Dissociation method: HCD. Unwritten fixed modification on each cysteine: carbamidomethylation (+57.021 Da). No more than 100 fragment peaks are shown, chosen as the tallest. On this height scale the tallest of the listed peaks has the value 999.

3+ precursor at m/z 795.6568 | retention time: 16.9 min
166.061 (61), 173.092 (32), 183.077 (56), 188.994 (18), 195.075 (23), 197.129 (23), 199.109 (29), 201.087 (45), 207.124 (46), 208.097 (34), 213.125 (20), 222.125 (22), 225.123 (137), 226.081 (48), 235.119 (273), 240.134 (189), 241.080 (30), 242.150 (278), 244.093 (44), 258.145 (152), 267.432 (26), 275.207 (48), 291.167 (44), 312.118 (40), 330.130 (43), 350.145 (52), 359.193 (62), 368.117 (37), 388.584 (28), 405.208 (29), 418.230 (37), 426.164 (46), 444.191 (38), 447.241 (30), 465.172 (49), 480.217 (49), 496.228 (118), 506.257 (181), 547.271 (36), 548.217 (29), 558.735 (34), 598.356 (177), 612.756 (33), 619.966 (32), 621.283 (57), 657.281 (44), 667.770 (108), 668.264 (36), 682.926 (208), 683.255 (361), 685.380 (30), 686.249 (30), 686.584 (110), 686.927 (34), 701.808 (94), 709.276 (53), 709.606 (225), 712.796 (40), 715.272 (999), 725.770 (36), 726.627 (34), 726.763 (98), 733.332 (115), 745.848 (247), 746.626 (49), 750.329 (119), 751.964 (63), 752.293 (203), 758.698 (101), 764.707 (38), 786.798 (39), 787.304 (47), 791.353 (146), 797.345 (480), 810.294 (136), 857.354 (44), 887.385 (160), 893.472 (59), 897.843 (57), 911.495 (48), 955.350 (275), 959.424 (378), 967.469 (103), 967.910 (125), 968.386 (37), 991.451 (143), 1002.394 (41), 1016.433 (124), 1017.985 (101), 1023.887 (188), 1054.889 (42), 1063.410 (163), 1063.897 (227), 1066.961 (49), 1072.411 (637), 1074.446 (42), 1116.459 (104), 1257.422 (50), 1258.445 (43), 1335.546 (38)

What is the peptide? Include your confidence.
IQPHDDTEDSMNDHEDTNGSK, 0.99

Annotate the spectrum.
291.17 -> y3 +GSK, 405.21 -> y4 +N, 506.26 -> y5 +T, 621.28 -> y6 +D, 750.33 -> y7 +E, 887.39 -> y8 +H, 444.19 -> y8²⁺, 1002.39 -> y9 +D, 1116.46 -> y10 +N, 558.74 -> y10²⁺, 667.77 -> y12²⁺ +SM, 897.84 -> y16²⁺, 955.35 -> y17²⁺ +D, 1023.89 -> y18²⁺ +H, 682.93 -> y18³⁺, 1072.41 -> y19²⁺ +P, 715.27 -> y19³⁺, 242.15 -> b2 +IQ, 1063.41 -> y19-H2O²⁺, 1063.90 -> y19-NH3²⁺, 225.12 -> b2-NH3, 350.15 -> int PHD, 368.12 -> int HDD, 465.17 -> int PHDD, 683.26 -> y18³⁺+i